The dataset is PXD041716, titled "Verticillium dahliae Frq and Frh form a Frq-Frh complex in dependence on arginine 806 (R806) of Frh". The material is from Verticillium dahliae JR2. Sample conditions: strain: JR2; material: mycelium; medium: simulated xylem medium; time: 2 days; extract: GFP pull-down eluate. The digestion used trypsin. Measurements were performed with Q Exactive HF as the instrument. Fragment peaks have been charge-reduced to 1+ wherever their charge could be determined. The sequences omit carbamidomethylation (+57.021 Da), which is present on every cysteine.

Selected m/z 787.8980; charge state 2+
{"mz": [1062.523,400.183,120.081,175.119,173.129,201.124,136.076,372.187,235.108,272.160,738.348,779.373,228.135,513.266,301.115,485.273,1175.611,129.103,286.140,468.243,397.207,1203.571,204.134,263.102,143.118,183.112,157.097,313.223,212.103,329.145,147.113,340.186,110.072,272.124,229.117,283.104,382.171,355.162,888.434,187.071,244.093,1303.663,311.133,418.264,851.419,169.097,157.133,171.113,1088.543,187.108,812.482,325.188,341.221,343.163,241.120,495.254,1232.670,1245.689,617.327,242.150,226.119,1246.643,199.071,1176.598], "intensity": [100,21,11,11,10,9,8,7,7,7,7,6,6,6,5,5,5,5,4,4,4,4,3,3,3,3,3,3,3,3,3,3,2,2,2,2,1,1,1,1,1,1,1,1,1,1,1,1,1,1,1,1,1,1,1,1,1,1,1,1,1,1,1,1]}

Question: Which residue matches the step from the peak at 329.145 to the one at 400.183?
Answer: Peak-to-peak difference 71.038; matches alanine (A), residue mass 71.037.

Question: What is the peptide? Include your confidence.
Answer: GDVGAIPNLGEYVDR
Posterior probability: 90%
Close rivals: none found

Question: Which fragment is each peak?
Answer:
129.103 → VG-CO internal
136.076 → imm. Y
143.118 → LG-CO internal
157.097 → VG internal
171.113 → LG internal
175.119 → y1+
187.071 → GE internal
212.103 → PN internal
228.135 → NL internal
242.150 → GAI internal
272.124 → b3+
311.133 → b4-H2O+
325.188 → IPN internal
329.145 → b4+
341.221 → VGAI internal
343.163 → DVGA internal
372.187 → y3-NH3+
382.171 → b5-H2O+
400.183 → b5+
485.273 → a6+
495.254 → b6-H2O+
513.266 → b6+
738.348 → y6+
779.373 → precursor-NH3++
851.419 → y7+
1062.523 → y9+
1175.611 → y10+
1246.643 → y11+
1303.663 → y12+

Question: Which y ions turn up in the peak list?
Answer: y1, y6, y7, y9, y10, y11 and y12.

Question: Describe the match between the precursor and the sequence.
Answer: Error +5.0 ppm vs. calculated m/z 787.8941.